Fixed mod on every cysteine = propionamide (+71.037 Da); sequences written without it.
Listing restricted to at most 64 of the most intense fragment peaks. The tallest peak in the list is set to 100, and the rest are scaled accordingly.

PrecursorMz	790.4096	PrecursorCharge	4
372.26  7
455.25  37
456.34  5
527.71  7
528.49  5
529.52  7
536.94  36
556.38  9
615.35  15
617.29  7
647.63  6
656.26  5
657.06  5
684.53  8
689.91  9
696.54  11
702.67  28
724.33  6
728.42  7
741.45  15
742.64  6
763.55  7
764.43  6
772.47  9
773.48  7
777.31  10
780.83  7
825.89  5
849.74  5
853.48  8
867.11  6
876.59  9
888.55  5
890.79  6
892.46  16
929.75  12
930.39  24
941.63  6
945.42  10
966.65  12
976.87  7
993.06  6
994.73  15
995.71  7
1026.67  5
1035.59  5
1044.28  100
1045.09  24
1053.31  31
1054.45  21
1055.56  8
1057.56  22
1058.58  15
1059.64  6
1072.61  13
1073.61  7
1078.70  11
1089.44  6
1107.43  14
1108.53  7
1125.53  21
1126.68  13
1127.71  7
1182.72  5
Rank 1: DRFSFAVGSSPQVFPHEVVPSFGAQIPQK
Confidence: near certain
Other possibilities: nothing close
Chemical formula: C146H216N38O41
Mass error: +3.4 ppm
Explained intensity: 41%
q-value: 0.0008
Order taken from the database: D1-A6, V7-S10, P11-V13, P15-E17, P20-S21, A24-Q25, P27-K29
Peak identities: 372.26 is y3 | 536.94 is y10(2+) | 684.53 is y6 | 689.91 is b13(2+) | 702.67 is y19(3+) | 724.33 is b6 | 741.45 is y7 | 742.64 is y7 13C | 763.55 is b14(2+) | 888.55 is y8 | 892.46 is b25(3+) | 945.42 is b17(2+) | 994.73 is b18(2+) | 1044.28 is b19(2+) | 1053.31 is y19(2+) | 1072.61 is y10 | 1073.61 is y10 13C

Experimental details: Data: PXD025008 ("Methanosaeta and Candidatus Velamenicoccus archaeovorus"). Recorded for this sample: run type: fraction series; organism: Methanosaeta and Candidatus Velamenicoccus archaeovorus (enrichment culture); material: cells; medium: methanogenic medium with limonene as carbon source; extract: 10 000 S pellet (10kS cells); fraction: gel slice 02. enzyme=trypsin. Data were collected with CID fragmentation on LTQ Orbitrap Velos. Expect fragment mass errors of up to 0.5 m/z.